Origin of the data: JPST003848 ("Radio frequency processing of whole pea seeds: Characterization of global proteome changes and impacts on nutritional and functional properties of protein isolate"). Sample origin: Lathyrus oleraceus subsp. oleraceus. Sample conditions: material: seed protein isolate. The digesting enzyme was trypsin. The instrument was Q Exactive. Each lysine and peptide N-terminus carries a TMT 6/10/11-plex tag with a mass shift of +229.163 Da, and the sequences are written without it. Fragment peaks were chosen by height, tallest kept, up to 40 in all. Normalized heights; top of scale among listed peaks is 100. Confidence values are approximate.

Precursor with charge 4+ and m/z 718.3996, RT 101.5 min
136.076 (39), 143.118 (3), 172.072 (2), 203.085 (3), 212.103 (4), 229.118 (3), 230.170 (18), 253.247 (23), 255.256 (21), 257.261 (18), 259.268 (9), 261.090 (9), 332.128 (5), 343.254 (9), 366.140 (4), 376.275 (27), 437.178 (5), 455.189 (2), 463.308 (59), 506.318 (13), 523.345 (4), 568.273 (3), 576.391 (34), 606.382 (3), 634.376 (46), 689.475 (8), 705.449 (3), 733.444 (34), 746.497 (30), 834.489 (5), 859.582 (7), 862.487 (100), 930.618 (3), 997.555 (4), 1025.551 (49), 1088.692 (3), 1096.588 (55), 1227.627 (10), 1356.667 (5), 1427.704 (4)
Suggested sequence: LYQVEYAMEAIGNAGTAIGILSK
Estimated probability: 99%
Elemental formula: C124[13C]8H214N28[15N]2O38S; Theoretical neutral mass: 2869.5665 Da; Error: +1.0 ppm; Explained intensity: 86%; Residues the ladder does not order: I11-A14, G15-T16
Matched peaks:
b5	862.487
y2	463.308
b7	1096.588
b6	1025.551
b3	634.376
immonium Y	136.076
y3	576.391
b4	733.444
y5	746.497
y1	376.275
whole tag	230.170
b2	506.318
b8	1227.627
int ME	261.090
b1	343.254
y4	689.475
y6	859.582
int AME	332.128
a5	834.489
b9	1356.667
a6	997.555
b10	1427.704
int VE	229.118
int AM	203.085
y7	930.618
y9	1088.692
a4	705.449
a3	606.382
int GN	172.072